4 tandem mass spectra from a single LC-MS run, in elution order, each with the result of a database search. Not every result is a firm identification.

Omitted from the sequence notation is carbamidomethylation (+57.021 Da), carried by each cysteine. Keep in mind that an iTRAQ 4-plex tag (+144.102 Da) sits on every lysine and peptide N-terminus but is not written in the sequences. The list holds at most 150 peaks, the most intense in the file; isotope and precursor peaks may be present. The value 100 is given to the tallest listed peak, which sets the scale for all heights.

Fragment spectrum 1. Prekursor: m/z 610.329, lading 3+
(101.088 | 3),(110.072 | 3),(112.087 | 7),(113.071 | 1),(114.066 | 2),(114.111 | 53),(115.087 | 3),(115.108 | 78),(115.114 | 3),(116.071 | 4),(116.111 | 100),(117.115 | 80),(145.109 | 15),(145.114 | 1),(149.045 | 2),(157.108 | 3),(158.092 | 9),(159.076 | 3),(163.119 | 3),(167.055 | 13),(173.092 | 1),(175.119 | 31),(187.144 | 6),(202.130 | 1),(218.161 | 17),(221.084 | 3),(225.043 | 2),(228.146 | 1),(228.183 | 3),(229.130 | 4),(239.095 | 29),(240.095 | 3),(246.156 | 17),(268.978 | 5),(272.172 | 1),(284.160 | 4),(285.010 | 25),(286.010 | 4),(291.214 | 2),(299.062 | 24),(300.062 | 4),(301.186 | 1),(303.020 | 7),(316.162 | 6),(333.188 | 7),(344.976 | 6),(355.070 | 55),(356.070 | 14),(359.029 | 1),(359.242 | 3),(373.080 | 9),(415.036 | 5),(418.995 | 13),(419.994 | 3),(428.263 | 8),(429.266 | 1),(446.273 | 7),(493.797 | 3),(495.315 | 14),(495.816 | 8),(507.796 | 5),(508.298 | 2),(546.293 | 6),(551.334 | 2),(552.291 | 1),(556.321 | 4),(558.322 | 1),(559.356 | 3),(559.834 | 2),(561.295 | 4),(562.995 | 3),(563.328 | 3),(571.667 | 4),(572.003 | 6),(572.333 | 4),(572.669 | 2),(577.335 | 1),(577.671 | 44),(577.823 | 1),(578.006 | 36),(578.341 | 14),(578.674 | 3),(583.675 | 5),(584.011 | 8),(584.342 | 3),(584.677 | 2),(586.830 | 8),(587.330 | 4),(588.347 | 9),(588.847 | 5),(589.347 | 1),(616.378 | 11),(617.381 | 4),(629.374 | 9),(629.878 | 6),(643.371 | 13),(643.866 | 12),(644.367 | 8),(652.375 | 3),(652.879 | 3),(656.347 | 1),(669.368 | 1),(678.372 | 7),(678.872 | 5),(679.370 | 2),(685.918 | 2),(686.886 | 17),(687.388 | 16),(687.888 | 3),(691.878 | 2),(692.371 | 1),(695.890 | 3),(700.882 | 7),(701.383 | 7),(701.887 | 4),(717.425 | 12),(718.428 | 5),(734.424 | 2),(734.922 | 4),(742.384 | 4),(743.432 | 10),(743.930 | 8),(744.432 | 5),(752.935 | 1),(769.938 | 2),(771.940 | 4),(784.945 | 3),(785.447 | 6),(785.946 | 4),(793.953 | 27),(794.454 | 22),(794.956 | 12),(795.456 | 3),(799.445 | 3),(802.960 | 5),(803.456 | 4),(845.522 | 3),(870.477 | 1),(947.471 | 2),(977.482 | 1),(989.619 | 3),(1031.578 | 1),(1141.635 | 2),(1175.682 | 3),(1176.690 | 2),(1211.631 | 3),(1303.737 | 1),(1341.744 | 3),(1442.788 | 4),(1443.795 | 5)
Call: TLS(+79.97)QGEKTGLLSAR (highly likely) / T(+79.97)LSQGEKTGLLSAR (less likely)
The site of the modification is ambiguous.
PTMs: phosphorylation on S3
Calculated monoisotopic mass: 1827.9699 Da
Protein's organism: Mus musculus
Observed mass: 1827.965 Da
Annotation under the best match: [(112.09, "imm(R-NH3)"), (114.11, "reporter ion"), (115.11, "reporter ion"), (115.11, "reporter ion"), (116.11, "reporter ion"), (117.12, "reporter ion"), (145.11, "intact tag"), (157.11, "y1-H2O"), (158.09, "y1-NH3"), (159.08, "int. TG"), (175.12, "y1"), (218.16, "a1"), (228.15, "y2-H2O"), (229.13, "y2-NH3"), (246.16, "b1"), (316.16, "y3-NH3"), (333.19, "y3"), (359.24, "b2"), (428.26, "b3-H3PO4"), (429.27, "b3-H3PO4 iso1"), (446.27, "y4"), (495.32, "y8^2"), (495.82, "y8^2 iso1"), (507.80, "b7-H3PO4^2"), (508.30, "b7-H3PO4^2 iso1"), (556.32, "b4-H3PO4"), (558.32, "b8-H3PO4^2"), (559.36, "y5"), (559.83, "y9^2"), (577.67, "p-H3PO4^3"), (578.01, "p-H3PO4^3 iso1"), (578.34, "p-H3PO4^3 iso2"), (578.67, "p-H3PO4^3 iso3"), (586.83, "b9-H3PO4^2"), (587.33, "int. QGEK"), (588.35, "y10^2"), (588.85, "y10^2 iso1"), (589.35, "y10^2 iso2"), (616.38, "y6"), (617.38, "y6 iso1"), (643.37, "b10-H3PO4^2"), (652.38, "y11^2"), (652.88, "y11^2 iso1"), (686.89, "y12-H3PO4^2"), (687.39, "y12-H3PO4^2 iso1"), (687.89, "y12-H3PO4^2 iso2"), (717.43, "y7"), (718.43, "y7 iso1"), (742.38, "b6-H3PO4"), (743.43, "b12-H3PO4^2"), (743.93, "b12-H3PO4^2 iso1"), (744.43, "b12-H3PO4^2 iso2"), (989.62, "y8"), (1175.68, "y10"), (1176.69, "y10 iso1"), (1303.74, "y11")]

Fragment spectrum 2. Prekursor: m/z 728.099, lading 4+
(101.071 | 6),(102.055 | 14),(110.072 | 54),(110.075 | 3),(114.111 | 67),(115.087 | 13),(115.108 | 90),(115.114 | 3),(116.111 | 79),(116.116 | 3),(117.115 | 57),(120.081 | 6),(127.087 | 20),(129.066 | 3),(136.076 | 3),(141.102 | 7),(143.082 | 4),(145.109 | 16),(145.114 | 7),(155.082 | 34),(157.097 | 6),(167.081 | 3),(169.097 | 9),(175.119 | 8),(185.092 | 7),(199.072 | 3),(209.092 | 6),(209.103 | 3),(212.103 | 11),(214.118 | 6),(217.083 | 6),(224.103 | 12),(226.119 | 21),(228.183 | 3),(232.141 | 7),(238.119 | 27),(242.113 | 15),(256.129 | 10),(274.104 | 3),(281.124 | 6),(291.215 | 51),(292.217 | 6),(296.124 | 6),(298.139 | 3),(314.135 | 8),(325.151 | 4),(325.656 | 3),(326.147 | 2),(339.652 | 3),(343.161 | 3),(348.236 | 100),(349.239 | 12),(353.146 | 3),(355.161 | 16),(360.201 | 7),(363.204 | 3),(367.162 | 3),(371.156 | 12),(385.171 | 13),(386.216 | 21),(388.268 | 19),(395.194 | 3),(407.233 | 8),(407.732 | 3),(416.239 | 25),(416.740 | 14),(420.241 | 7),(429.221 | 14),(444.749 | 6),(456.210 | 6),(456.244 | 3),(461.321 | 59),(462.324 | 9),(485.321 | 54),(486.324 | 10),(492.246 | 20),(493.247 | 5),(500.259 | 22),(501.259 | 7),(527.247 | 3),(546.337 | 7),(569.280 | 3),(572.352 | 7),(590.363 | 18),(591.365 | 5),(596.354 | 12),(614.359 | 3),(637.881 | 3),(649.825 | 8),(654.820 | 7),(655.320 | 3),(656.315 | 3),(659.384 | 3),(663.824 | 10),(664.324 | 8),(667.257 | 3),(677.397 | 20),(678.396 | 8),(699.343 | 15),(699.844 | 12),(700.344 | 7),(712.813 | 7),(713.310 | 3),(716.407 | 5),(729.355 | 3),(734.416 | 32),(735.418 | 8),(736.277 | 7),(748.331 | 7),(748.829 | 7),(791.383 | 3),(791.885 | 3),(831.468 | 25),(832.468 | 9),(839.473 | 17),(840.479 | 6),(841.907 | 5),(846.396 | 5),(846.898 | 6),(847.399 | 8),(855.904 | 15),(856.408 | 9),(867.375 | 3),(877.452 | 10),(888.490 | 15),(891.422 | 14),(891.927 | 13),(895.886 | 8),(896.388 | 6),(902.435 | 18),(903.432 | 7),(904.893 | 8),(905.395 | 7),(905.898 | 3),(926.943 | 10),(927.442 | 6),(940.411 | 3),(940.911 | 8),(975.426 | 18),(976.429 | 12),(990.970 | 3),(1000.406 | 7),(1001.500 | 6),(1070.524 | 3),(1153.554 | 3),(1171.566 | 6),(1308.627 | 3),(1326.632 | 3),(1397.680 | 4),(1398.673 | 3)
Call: SQS(+79.97)ASSIDVSTHAPSEAAAGPGSELGK (more likely than not) / SQSAS(+79.97)SIDVSTHAPSEAAAGPGSELGK (less likely)
The site of the modification is ambiguous.
Protein's organism: Mus musculus
Observed mass: 2908.367 Da
Annotation under the best match: [(101.07, "imm(Q)"), (102.06, "imm(E)"), (110.07, "imm(H)"), (114.11, "reporter ion"), (115.09, "int. AA-CO"), (115.11, "reporter ion"), (115.11, "reporter ion"), (116.11, "reporter ion"), (116.12, "reporter ion"), (117.12, "reporter ion"), (127.09, "int. GP-CO"), (129.07, "int. AG"), (141.10, "int. AP-CO"), (143.08, "int. AA"), (145.11, "intact tag"), (155.08, "int. GP"), (157.10, "int. PS-CO"), (167.08, "int. PS-H2O"), (169.10, "int. AP"), (185.09, "int. PS"), (199.07, "int. SE-H2O"), (209.10, "int. HA"), (212.10, "int. GPG"), (214.12, "int. AAA"), (217.08, "int. SE"), (224.10, "int. PGS-H2O"), (226.12, "int. AGP"), (232.14, "b1"), (238.12, "int. APS-H2O"), (242.11, "int. PGS"), (256.13, "int. APS"), (274.10, "int. GSE"), (291.22, "y1"), (292.22, "y1 iso1"), (296.12, "int. PSE-H2O"), (314.14, "int. PSE"), (326.15, "int. STH"), (343.16, "int. EAAA"), (348.24, "y2"), (349.24, "y2 iso1"), (360.20, "b2"), (371.16, "int. PGSE"), (385.17, "int. APSE"), (407.23, "y7-H2O^2"), (407.73, "y7-H2O^2 iso1"), (416.24, "y7^2"), (416.74, "y7^2 iso1"), (429.22, "b3-H3PO4"), (444.75, "y8^2"), (456.21, "int. PSEAA"), (461.32, "y3"), (462.32, "y3 iso1"), (500.26, "b4-H3PO4"), (501.26, "b4-H3PO4 iso1"), (527.25, "int. PSEAAA"), (572.35, "y4-H2O"), (590.36, "y4"), (591.37, "y4 iso1"), (659.38, "y5-H2O"), (663.82, "b12-H3PO4^2"), (664.32, "b12-H3PO4^2 iso1"), (667.26, "b5-H2O"), (677.40, "y5"), (678.40, "y5 iso1"), (699.34, "b13-H3PO4^2"), (699.84, "b13-H3PO4^2 iso1"), (700.34, "b13-H3PO4^2 iso2"), (712.81, "b12^2"), (713.31, "b12^2 iso1"), (716.41, "y6-H2O"), (734.42, "y6"), (735.42, "y6 iso1"), (748.33, "b13^2"), (748.83, "b13^2 iso1"), (791.38, "b15-H3PO4^2"), (791.89, "b15-H3PO4^2 iso1"), (831.47, "y7"), (832.47, "y7 iso1"), (855.90, "b16-H3PO4^2"), (856.41, "b16-H3PO4^2 iso1"), (867.38, "b7-H2O"), (888.49, "y8"), (891.42, "b17-H3PO4^2"), (891.93, "b17-H3PO4^2 iso1"), (895.89, "b16-H2O^2"), (896.39, "b16-H2O^2 iso1"), (902.44, "b8-H3PO4"), (903.43, "b8-H3PO4 iso1"), (904.89, "b16^2"), (905.40, "b16^2 iso1"), (905.90, "b16^2 iso2"), (926.94, "b18-H3PO4^2"), (927.44, "b18-H3PO4^2 iso1"), (940.41, "b17^2"), (990.97, "b20-H3PO4^2"), (1000.41, "b8"), (1001.50, "b9-H3PO4"), (1326.63, "b12-H3PO4"), (1397.68, "b13-H3PO4"), (1398.67, "b13-H3PO4 iso1")]

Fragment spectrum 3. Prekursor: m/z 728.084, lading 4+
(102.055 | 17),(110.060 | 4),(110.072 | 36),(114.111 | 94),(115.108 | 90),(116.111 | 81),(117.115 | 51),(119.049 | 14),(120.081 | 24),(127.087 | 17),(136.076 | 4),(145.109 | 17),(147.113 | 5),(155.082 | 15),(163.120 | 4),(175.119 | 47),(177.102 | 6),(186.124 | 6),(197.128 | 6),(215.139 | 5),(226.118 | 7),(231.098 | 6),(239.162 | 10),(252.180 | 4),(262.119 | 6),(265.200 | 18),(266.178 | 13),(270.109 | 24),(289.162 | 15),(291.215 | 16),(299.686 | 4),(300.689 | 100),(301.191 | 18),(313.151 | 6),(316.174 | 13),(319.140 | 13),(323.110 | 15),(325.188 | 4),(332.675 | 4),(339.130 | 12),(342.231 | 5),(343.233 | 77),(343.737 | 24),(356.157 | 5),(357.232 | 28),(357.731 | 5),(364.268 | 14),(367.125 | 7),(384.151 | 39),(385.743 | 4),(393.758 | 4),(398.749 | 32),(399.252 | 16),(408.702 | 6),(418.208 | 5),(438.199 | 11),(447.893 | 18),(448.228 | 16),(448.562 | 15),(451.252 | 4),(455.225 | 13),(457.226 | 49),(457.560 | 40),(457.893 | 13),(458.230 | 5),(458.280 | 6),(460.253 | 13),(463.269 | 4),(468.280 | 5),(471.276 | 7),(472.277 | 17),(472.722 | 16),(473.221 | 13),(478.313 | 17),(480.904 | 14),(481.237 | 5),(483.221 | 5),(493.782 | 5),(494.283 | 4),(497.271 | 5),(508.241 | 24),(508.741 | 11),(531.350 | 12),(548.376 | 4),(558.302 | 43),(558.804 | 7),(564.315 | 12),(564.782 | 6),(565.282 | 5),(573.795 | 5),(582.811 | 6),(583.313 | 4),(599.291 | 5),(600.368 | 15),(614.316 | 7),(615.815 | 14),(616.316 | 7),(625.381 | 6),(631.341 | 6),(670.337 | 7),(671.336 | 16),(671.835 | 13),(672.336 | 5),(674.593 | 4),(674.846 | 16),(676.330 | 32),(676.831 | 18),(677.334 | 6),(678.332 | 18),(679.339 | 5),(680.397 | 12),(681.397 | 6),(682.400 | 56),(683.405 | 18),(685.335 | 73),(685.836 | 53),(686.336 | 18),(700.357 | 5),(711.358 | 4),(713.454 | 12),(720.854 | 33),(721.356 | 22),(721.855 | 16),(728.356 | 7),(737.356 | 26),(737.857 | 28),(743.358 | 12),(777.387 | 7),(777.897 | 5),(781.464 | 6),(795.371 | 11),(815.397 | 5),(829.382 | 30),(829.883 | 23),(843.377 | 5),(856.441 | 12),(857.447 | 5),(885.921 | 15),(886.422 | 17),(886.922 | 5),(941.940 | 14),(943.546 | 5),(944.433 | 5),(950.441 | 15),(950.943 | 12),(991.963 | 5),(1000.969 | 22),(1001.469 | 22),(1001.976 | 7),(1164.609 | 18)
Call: KNS(+79.97)ITEIS(+79.97)DNEDELLEYHRR (highly likely)
PTMs: phosphorylation on S3 and phosphorylation on S8
Calculated monoisotopic mass: 2908.3249 Da
Protein's organism: Mus musculus
Observed mass: 2908.307 Da
Annotation: [(102.06, "imm(E)"), (110.07, "imm(H)"), (114.11, "reporter ion"), (115.11, "reporter ion"), (116.11, "reporter ion"), (117.12, "reporter ion"), (136.08, "imm(Y)"), (145.11, "intact tag"), (175.12, "y1"), (266.18, "b2^2"), (300.69, "b3-H3PO4^2"), (301.19, "b3-H3PO4^2 iso1"), (316.17, "y4^2"), (357.23, "b4-H3PO4^2"), (357.73, "b4-H3PO4^2 iso1"), (451.25, "y3-NH3"), (468.28, "y3"), (472.28, "b6-H3PO4^2"), (493.78, "y7^2"), (494.28, "y7^2 iso1"), (531.35, "b2"), (558.30, "y8^2"), (558.80, "y8^2 iso1"), (600.37, "b3-H3PO4"), (614.32, "y4-NH3"), (615.82, "y9^2"), (616.32, "y9^2 iso1"), (631.34, "y4"), (671.34, "y10-H2O^2"), (671.84, "y10-H2O^2 iso1"), (672.34, "y10-H2O^2 iso2"), (713.45, "b4-H3PO4"), (737.36, "y11^2"), (737.86, "y11^2 iso1"), (743.36, "y5-NH3"), (829.38, "y13-H3PO4^2"), (829.88, "y13-H3PO4^2 iso1"), (856.44, "y6-NH3"), (857.45, "y6-NH3 iso1"), (885.92, "y14-H3PO4^2"), (886.42, "y14-H3PO4^2 iso1"), (886.92, "y14-H3PO4^2 iso2"), (943.55, "b6-H3PO4"), (950.44, "y15-H3PO4^2"), (950.94, "y15-H3PO4^2 iso1"), (1000.97, "y16-H3PO4^2"), (1001.47, "y16-H3PO4^2 iso1"), (1001.98, "y16-H3PO4^2 iso2")]

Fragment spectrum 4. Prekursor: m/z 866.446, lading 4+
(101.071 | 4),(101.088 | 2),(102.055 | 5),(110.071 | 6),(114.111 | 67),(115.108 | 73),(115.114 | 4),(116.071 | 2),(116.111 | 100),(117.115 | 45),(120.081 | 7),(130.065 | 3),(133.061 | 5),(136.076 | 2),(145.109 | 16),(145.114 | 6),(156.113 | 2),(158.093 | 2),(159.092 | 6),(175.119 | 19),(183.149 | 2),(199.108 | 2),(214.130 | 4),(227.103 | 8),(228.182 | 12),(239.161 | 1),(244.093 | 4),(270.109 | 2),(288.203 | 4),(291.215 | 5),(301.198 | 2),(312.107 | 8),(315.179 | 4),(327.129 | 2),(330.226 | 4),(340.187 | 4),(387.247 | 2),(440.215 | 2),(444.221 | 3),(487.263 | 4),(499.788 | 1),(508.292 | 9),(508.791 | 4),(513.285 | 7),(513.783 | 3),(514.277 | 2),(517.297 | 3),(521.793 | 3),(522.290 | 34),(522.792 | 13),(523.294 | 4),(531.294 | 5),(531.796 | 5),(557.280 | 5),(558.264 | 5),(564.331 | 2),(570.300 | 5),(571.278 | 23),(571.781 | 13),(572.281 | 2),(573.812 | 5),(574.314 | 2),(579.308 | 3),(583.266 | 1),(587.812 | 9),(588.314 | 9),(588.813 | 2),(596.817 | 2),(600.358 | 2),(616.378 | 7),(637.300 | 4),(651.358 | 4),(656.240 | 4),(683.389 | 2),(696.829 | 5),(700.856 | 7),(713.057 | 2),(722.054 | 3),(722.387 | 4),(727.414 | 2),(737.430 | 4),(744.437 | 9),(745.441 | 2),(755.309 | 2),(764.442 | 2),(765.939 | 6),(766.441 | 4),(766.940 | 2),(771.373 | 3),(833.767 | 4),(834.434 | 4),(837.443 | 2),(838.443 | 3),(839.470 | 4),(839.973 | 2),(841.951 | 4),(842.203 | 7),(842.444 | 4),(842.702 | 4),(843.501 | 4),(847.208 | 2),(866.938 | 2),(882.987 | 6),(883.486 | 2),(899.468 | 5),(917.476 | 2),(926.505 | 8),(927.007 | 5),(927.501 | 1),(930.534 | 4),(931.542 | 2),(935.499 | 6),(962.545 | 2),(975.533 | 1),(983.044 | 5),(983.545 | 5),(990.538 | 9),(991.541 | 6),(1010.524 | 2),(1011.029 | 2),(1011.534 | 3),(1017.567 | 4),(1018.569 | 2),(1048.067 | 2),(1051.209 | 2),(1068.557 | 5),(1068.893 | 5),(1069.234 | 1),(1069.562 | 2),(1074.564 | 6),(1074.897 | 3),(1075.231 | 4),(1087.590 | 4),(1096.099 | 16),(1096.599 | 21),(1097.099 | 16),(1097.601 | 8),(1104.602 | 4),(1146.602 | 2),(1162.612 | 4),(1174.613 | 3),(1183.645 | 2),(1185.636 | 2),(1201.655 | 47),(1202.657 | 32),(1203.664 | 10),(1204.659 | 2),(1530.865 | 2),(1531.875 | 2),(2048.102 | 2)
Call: S(+79.97)TENVNKMPELSSFGKPSSSVQGTGLIR (highly likely)
PTMs: phosphorylation on S1
Calculated monoisotopic mass: 3461.7591 Da
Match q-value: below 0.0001
Protein's organism: Mus musculus
Observed mass: 3461.755 Da
Annotation: [(101.07, "imm(Q)"), (102.06, "imm(E)"), (114.11, "reporter ion"), (115.11, "reporter ion"), (115.11, "reporter ion"), (116.11, "reporter ion"), (117.12, "reporter ion"), (120.08, "imm(F)"), (145.11, "intact tag"), (158.09, "y1-NH3"), (175.12, "y1"), (199.11, "int. PE-CO"), (227.10, "int. PE"), (244.09, "int. EN"), (288.20, "y2"), (312.11, "b1"), (315.18, "b2-H3PO4"), (330.23, "int. GK"), (340.19, "int. PEL"), (387.25, "int. NK"), (444.22, "b3-H3PO4"), (522.29, "b7-H3PO4^2"), (522.79, "b7-H3PO4^2 iso1"), (523.29, "b7-H3PO4^2 iso2"), (558.26, "b4-H3PO4"), (571.28, "b7^2"), (571.78, "b7^2 iso1"), (572.28, "b7^2 iso2"), (587.81, "b8-H3PO4^2"), (588.31, "b8-H3PO4^2 iso1"), (588.81, "b8-H3PO4^2 iso2"), (600.36, "int. NVNK"), (616.38, "y6"), (656.24, "b4"), (700.86, "b10-H3PO4^2"), (727.41, "y7-NH3"), (737.43, "y13^2"), (744.44, "y7"), (745.44, "y7 iso1"), (755.31, "b5"), (765.94, "y14^2"), (766.44, "y14^2 iso1"), (766.94, "y14^2 iso2"), (771.37, "b6-H3PO4"), (839.47, "y15^2"), (839.97, "y15^2 iso1"), (841.95, "p-H3PO4^4"), (842.20, "p-H3PO4^4 iso1"), (843.50, "y8"), (882.99, "y16^2"), (883.49, "y16^2 iso1"), (926.51, "y17^2"), (927.01, "y17^2 iso1"), (927.50, "y17^2 iso2"), (930.53, "y9"), (931.54, "y9 iso1"), (983.04, "y18^2"), (983.55, "y18^2 iso1"), (1017.57, "y10"), (1018.57, "y10 iso1"), (1096.10, "y20^2"), (1096.60, "y20^2 iso1"), (1097.10, "y20^2 iso2"), (1097.60, "y20^2 iso3"), (1104.60, "y11"), (1174.61, "b8-H3PO4"), (1183.65, "y12-H2O"), (1201.66, "y12"), (1202.66, "y12 iso1"), (1203.66, "y12 iso2"), (1204.66, "y12 iso3"), (1530.87, "y14"), (1531.88, "y14 iso1")]

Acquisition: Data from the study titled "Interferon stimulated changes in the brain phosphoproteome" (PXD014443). The sample material stems from Mus musculus. Experimental condition: material: primary astrocytes; extract: singly phosphorylated peptides; fraction: 2. Digestion enzyme: trypsin. The instrument was Q Exactive.